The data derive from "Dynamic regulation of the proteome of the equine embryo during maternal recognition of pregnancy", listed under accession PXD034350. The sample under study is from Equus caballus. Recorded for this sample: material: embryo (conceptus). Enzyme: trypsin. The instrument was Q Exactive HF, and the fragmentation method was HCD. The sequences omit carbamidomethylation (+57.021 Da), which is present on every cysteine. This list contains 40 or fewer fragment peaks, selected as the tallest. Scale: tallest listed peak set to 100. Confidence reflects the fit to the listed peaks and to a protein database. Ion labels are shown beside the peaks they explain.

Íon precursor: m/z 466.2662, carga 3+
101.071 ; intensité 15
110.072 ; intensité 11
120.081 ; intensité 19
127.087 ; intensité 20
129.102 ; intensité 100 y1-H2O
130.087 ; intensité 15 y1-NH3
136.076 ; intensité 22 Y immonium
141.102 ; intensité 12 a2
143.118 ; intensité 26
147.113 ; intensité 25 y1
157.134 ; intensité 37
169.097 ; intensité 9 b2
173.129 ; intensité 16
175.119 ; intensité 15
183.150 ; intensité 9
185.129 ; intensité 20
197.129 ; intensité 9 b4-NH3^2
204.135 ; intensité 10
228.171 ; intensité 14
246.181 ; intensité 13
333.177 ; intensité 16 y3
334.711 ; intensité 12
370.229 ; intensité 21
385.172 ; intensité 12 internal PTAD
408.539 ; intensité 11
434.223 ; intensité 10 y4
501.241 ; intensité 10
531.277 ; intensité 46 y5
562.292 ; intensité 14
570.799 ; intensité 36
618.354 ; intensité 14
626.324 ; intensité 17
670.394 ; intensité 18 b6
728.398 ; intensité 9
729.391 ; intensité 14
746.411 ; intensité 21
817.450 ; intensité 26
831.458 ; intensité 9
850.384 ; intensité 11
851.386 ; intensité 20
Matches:
1. APLKPYPVPTADK, almost certain, 99%
PTMs: none | Theoretical neutral mass: 1395.7762 Da | Error: +0.4 ppm | Bonds covered: 6 of 12 | Order taken from the database: A1-P2, L3-Y6, P7-V8, A11-D12